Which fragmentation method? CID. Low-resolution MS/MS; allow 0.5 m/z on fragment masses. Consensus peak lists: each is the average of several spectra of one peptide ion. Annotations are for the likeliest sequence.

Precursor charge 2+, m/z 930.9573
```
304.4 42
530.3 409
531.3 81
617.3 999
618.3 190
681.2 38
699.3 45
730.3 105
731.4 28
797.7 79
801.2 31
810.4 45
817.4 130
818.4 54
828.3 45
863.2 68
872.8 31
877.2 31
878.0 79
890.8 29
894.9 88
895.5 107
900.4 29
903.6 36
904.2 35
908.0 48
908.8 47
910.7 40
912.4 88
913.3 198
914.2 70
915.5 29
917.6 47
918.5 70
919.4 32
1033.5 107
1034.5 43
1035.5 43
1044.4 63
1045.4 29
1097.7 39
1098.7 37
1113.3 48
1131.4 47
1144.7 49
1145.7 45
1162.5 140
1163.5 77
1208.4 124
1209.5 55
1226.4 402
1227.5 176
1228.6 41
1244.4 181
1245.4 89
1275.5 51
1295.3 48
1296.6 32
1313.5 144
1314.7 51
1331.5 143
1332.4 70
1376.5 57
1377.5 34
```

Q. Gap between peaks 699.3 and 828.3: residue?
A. Measured gap 129.0 versus residue mass 129.0: a match to glutamate (E).

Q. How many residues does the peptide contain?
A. It contains 16 residues.

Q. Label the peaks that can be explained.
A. 617.3 y(5)+; 530.3 y(4)+; 618.3 y(5)+ 13C; 1313.5 b(12)-H2O+; 1162.5 y(10)+; 817.4 y(7)+; 1033.5 y(9)+; 730.3 y(6)+; 531.3 y(4)+ 13C; 1163.5 y(10)+ 13C; 918.5 y(8)+; 1044.4 b(9)+; 818.4 y(7)+ 13C; 1314.7 b(12)-H2O+ 13C; 1131.4 b(10)+; 810.4 b(7)-H2O+; 828.3 b(7)+; 699.3 b(6)+; 1034.5 y(9)+ 13C; 919.4 y(8)+ 13C; 900.4 y(8)-H2O+; 1045.4 b(9)+ 13C; 915.5 a(8)+; 731.4 y(6)+ 13C

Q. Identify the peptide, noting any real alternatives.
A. LEELTLEDTSISPEER (99%)